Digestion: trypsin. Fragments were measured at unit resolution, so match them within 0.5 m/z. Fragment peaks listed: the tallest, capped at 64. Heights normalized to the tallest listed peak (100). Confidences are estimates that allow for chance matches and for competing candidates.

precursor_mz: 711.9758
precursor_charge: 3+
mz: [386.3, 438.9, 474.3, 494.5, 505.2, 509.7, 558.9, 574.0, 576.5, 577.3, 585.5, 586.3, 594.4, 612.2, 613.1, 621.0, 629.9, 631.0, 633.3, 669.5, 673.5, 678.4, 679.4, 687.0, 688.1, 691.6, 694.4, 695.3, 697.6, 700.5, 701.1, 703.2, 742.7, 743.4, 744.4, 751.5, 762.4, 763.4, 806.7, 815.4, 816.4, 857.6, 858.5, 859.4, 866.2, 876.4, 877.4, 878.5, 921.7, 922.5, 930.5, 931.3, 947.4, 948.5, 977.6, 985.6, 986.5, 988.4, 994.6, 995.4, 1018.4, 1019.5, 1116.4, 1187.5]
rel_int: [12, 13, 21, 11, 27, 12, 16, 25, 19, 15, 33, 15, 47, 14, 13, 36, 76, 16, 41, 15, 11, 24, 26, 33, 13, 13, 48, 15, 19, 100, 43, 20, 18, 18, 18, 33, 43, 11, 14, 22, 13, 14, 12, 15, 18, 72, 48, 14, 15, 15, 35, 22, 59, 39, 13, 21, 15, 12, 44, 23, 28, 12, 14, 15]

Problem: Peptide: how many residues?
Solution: The peptide is 19 residues long.

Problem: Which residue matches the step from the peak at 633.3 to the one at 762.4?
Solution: With a residue mass of 129.0, glutamate (E) matches the gap of 129.1.

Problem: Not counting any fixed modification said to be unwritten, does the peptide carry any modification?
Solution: No.

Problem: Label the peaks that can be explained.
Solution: 505.2: y4; 633.3: y5; 762.4: y6; 876.4: y7; 438.9: y7^2; 947.4: y8; 474.3: y8^2; 1018.4: y9; 509.7: y9^2; 574.0: y10^2; 988.4: b9; 1116.4: b10; 558.9: b10^2; 1187.5: b11; 594.4: b11^2; 629.9: b12^2; 687.0: b13^2; 751.5: b14^2; 815.4: b15^2; 866.2: b16^2; 930.5: b17^2; 994.6: b18^2; 763.4: y6 isotope; 877.4: y7 isotope; 948.5: y8 isotope; 1019.5: y9 isotope

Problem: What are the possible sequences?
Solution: {"GKEEGEENDQAANEQTEQK": "99%"}

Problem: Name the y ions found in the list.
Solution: y4, y5, y6, y7, y8, y9 and y10.